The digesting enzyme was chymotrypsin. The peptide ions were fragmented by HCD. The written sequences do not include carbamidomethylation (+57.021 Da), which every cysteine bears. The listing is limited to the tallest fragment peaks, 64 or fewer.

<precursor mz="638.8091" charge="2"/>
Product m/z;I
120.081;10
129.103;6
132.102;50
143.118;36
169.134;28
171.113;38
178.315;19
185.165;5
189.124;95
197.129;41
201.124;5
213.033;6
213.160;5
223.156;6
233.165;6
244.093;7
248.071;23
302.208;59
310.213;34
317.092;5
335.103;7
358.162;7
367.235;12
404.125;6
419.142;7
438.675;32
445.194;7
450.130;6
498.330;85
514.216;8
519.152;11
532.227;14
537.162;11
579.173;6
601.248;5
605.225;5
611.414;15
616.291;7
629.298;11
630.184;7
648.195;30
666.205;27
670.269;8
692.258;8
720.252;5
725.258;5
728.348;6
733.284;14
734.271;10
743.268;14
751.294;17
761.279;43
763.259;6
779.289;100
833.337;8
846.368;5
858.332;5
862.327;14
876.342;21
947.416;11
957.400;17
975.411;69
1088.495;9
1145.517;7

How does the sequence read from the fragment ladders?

The neutral mass is 1275.604 Da for the 2+ precursor at m/z 638.8091.

y series, C-terminal residue first, counted from water plus a proton (19.018):
y1 132.102: +113.084 = L/I
y2 189.124: +57.022 = G
y3 302.208: +113.084 = L/I
y5 498.330: +196.122 = a gap consistent with P + V
y6 611.414: +113.084 = L/I
Subtracting the last y ion from MH+: 665.20 = a stretch that the mass alone does not identify

From a start of one proton (1.007), the b ions read from the N-terminal end:
b2 248.071: +247.064 = a gap consistent with C(+57.02) + S
b3 335.103: +87.032 = S
b5 537.162: +202.059 = a gap consistent with A + M, or D + S
b6 666.205: +129.043 = E
b7 779.289: +113.084 = L/I
b8 876.342: +97.053 = P
b9 975.411: +99.069 = V
b10 1088.495: +113.084 = L/I
b11 1145.517: +57.022 = G
Delta (MH+ - H2O - last b): 113.08 = L/I

Partial sequence: (247.064 Da)S(202.059 Da)ELPVLGL. Read L as L or I.

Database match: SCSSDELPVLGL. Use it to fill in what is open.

247.064 Da is SC[Carbamidomethyl], whose residues add up to 247.063.
202.059 Da is SD, whose residues add up to 202.059.
Total: 1275.602 Da calculated, 1275.604 Da from the precursor.

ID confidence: 0.99
Peak labels: 779.289 [b7], 189.124 [y2], 498.330 [y5], 975.411 [b9], 302.208 [y3], 132.102 [y1], 761.279 [b7-H2O], 197.129 [internal PV], 171.113 [y2-H2O], 310.213 [internal LPV], 648.195 [b6-H2O], 169.134 [internal PV-CO], 666.205 [b6], 248.071 [b2], 876.342 [b8], 751.294 [a7], 957.400 [b9-H2O], 611.414 [y6], 367.235 [internal PVLG], 519.152 [b5-H2O], 537.162 [b5], 947.416 [a9], 1088.495 [b10], 358.162 [internal DEL], 1145.517 [b11], 419.142 [internal SSDE], 445.194 [internal SDEL], 335.103 [b3], 404.125 [b4-H2O], 450.130 [internal CSSD], 185.165 [internal VL-CO], 213.160 [internal VL], 317.092 [b3-H2O], 858.332 [b8-H2O]